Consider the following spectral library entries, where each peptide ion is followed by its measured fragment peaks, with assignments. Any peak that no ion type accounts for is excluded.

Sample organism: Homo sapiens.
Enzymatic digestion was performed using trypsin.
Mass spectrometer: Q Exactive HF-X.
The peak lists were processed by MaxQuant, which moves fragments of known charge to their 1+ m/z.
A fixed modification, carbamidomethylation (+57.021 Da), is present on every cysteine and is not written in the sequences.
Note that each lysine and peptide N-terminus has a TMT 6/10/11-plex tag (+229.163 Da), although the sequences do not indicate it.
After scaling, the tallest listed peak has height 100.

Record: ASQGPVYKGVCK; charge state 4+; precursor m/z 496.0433
136.076 33 Y immonium
230.171 94 tag ion
301.208 12 b(1)
376.276 21 y(1)
388.240 18 b(2)
488.304 9 a(3)
516.298 25 b(3)
521.330 12 internal-YK
536.307 61 y(2)
556.293 15 b(4)-NH3
573.320 100 b(4)
578.350 10 internal-YKG
692.397 22 y(4)
741.446 8 a(6)
769.440 10 b(6)
1049.655 30 y(5)
1212.719 64 y(6)
1311.787 20 y(7)
1346.785 12 b(9)
1408.838 7 y(8)
Confidence in the match: confident

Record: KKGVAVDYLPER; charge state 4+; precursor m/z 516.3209
136.076 13 Y immonium
158.093 2 y(1)-NH3
175.119 24 y(1)
199.108 4 internal-PE-CO
227.103 4 internal-PE
230.171 23 tag ion
384.188 10 y(3)-NH3
401.215 20 y(3)
514.298 4 y(4)
677.363 13 y(5)
792.390 7 y(6)
1001.709 3 b(3)
1072.782 21 a(4)
1100.777 14 b(4)
1143.819 4 a(5)
1171.813 21 b(5)
1270.883 7 b(6)
1385.910 100 b(7)
Confidence in the match: confident